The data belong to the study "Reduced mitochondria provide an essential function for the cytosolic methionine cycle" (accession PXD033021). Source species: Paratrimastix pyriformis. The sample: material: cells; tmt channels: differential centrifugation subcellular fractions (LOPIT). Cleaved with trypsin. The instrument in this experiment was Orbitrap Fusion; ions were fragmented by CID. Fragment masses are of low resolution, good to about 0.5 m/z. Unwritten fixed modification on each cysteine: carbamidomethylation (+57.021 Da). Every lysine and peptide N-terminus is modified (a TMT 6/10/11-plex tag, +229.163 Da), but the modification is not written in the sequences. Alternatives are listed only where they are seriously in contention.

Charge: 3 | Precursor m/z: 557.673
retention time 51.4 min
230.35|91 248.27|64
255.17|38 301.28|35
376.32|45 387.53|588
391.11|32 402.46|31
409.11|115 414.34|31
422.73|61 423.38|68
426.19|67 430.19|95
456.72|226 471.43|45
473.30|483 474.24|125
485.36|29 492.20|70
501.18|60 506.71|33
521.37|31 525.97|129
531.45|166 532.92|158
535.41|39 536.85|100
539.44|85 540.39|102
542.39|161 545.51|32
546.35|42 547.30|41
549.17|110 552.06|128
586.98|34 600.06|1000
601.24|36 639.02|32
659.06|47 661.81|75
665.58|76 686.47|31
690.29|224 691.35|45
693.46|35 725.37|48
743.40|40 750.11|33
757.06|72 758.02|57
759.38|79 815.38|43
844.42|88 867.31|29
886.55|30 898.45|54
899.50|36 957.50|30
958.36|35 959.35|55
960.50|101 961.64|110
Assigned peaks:
y1 376.32
b3++ 387.53
b5++ 471.43
y2 473.30
y2 M+1 474.24
b7++ 542.39
precursor-H2O+++ 552.06
b8++ 600.06
b4 844.42
y7 898.45
y7 M+1 899.50
Best match: KADAPAADPK
Confidence: confident
Elemental formula: C66[13C]12H130N15[15N]3O21 | Theoretical neutral mass: 1669.9972 Da | Explained intensity: 43% | Bonds covered: 6 of 9 | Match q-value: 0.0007 | Species: Paratrimastix pyriformis | Order not fixed by the main ion series: K1-D3